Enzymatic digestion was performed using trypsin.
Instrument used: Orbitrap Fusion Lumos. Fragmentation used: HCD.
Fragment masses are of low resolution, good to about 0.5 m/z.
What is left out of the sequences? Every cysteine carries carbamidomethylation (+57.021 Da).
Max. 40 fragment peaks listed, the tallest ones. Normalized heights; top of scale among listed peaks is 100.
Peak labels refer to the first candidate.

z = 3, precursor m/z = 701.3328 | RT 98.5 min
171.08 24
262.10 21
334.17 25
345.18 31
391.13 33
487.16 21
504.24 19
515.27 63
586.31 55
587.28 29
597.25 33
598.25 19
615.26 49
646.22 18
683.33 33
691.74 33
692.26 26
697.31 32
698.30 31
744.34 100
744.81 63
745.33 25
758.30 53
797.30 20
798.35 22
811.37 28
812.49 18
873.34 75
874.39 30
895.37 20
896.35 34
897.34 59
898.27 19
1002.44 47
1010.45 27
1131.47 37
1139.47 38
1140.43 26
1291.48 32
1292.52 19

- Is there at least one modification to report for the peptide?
  No.

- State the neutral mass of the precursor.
  Neutral mass = 3 × (m/z − 1.00728) = 2100.977 Da.

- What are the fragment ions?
  171.08 [b2+]; 345.18 [y3+]; 487.16 [b5+]; 515.27 [y5+]; 586.31 [y6+]; 597.25 [b7-H2O+]; 615.26 [b7+ or b12++]; 646.22 [y12++]; 683.33 [y7-H2O+]; 692.26 [b14-H2O++]; 744.34 [y14++]; 758.30 [y8+]; 811.37 [b9+]; 812.49 [b9+ 13C]; 873.34 [y9+]; 874.39 [y9+ 13C]; 1002.44 [y10+]; 1131.47 [y11+]; 1291.48 [y12+]; 1292.52 [y12+ 13C]

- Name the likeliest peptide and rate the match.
  GISQTGAPVCEEDGDAGLGIR, 99%

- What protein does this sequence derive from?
  TP53-binding protein 1 (Tp53bp1, P70399), residues 1363 to 1383 (not unique: other genes encoding it, 1).

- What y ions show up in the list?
  y3, y5, y6, y8, y9, y10, y11, y12 and y14.

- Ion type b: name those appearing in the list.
  b2, b5 and b9.

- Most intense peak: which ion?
  The m/z 744.34 peak is y14++, meaning the last 14 residues (PVCEEDGDAGLGIR), charge 2+.